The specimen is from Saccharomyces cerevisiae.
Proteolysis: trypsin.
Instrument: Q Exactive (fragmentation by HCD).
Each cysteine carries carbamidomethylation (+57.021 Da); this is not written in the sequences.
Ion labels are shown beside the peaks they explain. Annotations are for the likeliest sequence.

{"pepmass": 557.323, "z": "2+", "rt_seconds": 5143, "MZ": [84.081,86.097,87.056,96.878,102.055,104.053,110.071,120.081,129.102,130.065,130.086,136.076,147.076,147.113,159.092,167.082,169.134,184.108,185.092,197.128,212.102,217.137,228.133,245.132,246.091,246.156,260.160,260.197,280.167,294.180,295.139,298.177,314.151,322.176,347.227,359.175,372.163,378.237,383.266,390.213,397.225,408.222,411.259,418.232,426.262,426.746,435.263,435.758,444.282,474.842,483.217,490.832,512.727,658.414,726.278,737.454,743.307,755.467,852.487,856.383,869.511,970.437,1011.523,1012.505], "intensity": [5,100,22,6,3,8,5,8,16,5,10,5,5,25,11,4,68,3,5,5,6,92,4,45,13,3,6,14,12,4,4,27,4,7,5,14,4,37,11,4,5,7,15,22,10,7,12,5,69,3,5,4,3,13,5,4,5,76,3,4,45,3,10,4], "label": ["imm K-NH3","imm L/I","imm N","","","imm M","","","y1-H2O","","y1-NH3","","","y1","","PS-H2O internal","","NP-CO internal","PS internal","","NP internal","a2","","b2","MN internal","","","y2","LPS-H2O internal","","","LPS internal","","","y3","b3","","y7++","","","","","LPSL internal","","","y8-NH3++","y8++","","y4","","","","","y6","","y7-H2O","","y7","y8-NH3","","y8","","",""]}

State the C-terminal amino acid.
Lysine, written K.

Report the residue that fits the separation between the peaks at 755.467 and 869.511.
It works out to 114.044, which fits asparagine (N) (residue mass 114.043).

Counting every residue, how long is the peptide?
It contains 10 residues.

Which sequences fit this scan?
LMNPTLPSLK
Probability correct: 99%

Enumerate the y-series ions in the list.
y1, y2, y3, y4, y6, y7 and y8.

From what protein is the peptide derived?
m7GpppN-mRNA hydrolase (DCP2, P53550), residues 58 to 67.

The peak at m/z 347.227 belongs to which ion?
m/z 347.227 is identified as y3, representing the last 3 residues (SLK), charge 1+.